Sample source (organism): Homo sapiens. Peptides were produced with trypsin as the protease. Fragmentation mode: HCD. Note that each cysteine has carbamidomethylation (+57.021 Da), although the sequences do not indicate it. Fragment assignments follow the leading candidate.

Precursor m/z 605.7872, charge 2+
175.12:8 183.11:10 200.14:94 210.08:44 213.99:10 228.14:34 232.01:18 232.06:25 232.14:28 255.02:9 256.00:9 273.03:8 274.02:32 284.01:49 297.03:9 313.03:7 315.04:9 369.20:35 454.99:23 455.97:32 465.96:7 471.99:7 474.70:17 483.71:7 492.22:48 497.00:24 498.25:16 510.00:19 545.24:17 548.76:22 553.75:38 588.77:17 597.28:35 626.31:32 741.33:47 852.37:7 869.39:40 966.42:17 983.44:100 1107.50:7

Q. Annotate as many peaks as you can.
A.
y1 +R 175.12
y2 +G 232.14
y3 +H 369.20
y4 +Q[Deamidated] 498.25
y5 +Q 626.31
y6 +D 741.33
y7 +Q 869.39
y8 +N 983.44
y8++ 492.22
y9++ +L 548.76
b2 +NL 228.14
y7-NH3 852.37
y8-NH3 966.42
y8-NH3++ 483.71
a2 200.14
parent-NH3++ 597.28

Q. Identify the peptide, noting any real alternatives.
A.
- NLNQDQQ[Deamidated]HGR (very likely, 95%)

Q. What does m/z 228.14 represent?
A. That's b2 at m/z 228.14, in other words the first 2 residues (NL), charge 1+.

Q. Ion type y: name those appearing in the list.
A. y1, y2, y3, y4, y5, y6, y7, y8 and y9.

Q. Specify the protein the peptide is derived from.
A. Semenogelin-1 (SEMG1, P04279), residues 272 to 281.